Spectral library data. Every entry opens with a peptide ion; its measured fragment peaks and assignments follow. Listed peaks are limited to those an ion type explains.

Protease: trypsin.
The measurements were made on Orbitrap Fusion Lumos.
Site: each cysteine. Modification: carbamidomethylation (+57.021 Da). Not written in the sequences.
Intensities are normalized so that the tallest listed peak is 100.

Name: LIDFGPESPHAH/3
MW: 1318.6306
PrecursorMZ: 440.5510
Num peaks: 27
127.086 17 internal-GP-CO
155.081 16 internal-GP
199.180 97 a2
201.123 7 internal-ID-CO
209.103 17 y2-H2O
227.111 25 y2
227.175 13 b2
229.118 7 internal-ID
235.108 100 internal-DF-CO
263.102 21 internal-DF
284.124 9 internal-GPE
306.156 11 internal-PHA
314.135 8 internal-PES
320.123 6 internal-DFG
322.151 9 internal-SPH
342.201 6 b3
364.172 29 y3
393.187 10 internal-SPHA
461.224 70 y4
548.255 50 y5
619.283 14 internal-PESPHA
659.289 33 y6-H2O
677.299 35 y6
756.339 11 y7-H2O
774.353 91 y7
813.365 16 y8-H2O
831.372 84 y8
Estimated probability: 0.99

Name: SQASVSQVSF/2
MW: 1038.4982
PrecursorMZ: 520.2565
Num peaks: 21
120.081 43 immonium F
159.113 7 internal-SV-CO
166.086 93 y1
187.108 20 internal-SV
198.088 9 b2-H2O
199.072 8 b2-NH3
216.098 82 b2
235.108 12 y2-H2O
253.119 100 y2
287.136 26 b3
297.157 8 internal-VSQ-H2O
315.167 22 internal-VSQ
356.157 26 b4-H2O
374.168 12 b4
402.198 12 internal-SVSQ
455.226 45 b5-H2O
473.237 21 b5
542.257 21 b6-H2O
560.272 8 b6
670.317 32 b7-H2O
688.329 16 b7
Estimated probability: 0.99

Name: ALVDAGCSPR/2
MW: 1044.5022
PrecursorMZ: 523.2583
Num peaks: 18
157.134 35 a2
175.120 4 y1
185.129 32 b2
187.108 3 internal-VD-CO
215.103 6 internal-VD
255.146 6 y2-NH3
272.173 4 y2
284.197 2 b3
286.140 2 internal-VDA
342.178 2 y3-NH3
359.205 4 y3
519.236 5 y4
576.257 30 y5
647.293 56 y6
744.316 2 y7-H2O
745.301 2 y7-NH3
762.321 100 y7
861.389 62 y8
Estimated probability: 0.99